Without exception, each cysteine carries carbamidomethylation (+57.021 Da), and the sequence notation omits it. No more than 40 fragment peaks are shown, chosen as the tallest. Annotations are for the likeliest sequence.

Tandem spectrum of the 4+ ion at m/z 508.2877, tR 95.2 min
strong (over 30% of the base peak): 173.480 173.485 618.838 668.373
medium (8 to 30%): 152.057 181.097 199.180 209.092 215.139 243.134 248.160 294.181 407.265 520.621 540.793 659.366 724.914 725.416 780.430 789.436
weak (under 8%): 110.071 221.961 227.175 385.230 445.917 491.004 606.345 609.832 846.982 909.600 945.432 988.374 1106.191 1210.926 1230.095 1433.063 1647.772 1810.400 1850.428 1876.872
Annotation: y2+ +TK = 248.160 | y6+ = 606.345 | y10++ = 540.793 | y12++ +GV = 618.838 | y13++ +V = 668.373 | y13+++ = 445.917 | y14++ +L = 724.914 | y15++ +E = 789.436 | y12-H2O++ = 609.832 | y13-H2O++ = 659.366 | y15-H2O++ = 780.430 | b2-H2O+ = 209.092 | H immonium = 110.071 | y14++ isotope = 725.416
Best hit: EPLLELVGVHSHLGSTITK, highly likely, 90%
Calculated monoisotopic mass: 2029.1208 Da; Share of listed intensity explained: 34%; Bond coverage: 7 of 18; Protein match: diaminopimelate decarboxylase (CHLRE_01g050100v5, A8HNC0); Protein's organism: Chlamydomonas reinhardtii; Residues the ladder does not order: E1-L4, G8-V9, H10-L13, G14-I17, T18-K19

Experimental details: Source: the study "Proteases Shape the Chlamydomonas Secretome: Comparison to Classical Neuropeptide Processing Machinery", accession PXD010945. Species of origin: Chlamydomonas reinhardtii. Recorded for this sample: material: soluble secretome of mating gametes; extract: SDS-PAGE gel slice, tryptic digest. The proteins had been digested by trypsin. MS/MS on Orbitrap Fusion, fragmentation by HCD.